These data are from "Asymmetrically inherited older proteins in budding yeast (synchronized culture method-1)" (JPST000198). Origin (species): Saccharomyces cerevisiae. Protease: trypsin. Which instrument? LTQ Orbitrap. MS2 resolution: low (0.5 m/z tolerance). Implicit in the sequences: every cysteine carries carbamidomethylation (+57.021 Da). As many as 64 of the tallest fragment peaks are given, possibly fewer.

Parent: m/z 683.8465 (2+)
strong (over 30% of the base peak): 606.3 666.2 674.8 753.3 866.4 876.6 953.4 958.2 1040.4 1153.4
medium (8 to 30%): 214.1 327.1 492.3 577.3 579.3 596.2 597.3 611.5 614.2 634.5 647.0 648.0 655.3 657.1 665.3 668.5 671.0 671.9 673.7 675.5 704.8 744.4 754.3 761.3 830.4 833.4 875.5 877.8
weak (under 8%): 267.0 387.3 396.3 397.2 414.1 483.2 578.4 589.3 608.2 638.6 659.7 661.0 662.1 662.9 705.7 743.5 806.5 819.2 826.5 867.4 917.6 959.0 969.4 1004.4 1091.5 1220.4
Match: VNLSSLFNSEEK
Conf.: firm
Not ruled out: none close
Calculated monoisotopic mass: 1365.6776 Da; Error: +0.6 ppm; Matched intensity: 60%; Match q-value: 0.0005
Annotated peaks:
mz,ion
492.3,y4
606.3,y5
753.3,y6
866.4,y7
953.4,y8
1040.4,y9
1153.4,y10
577.3,y10++
634.5,y11++
214.1,b2
327.1,b3
414.1,b4
614.2,b6
761.3,b7
875.5,b8
1091.5,b10
589.3,y5-NH3
396.3,b4-H2O
397.2,b4-NH3
483.2,b5-H2O
596.2,b6-H2O
597.3,b6-NH3
743.5,b7-H2O
744.4,b7-NH3
674.8,prec-H2O++
754.3,y6 M+1
867.4,y7 M+1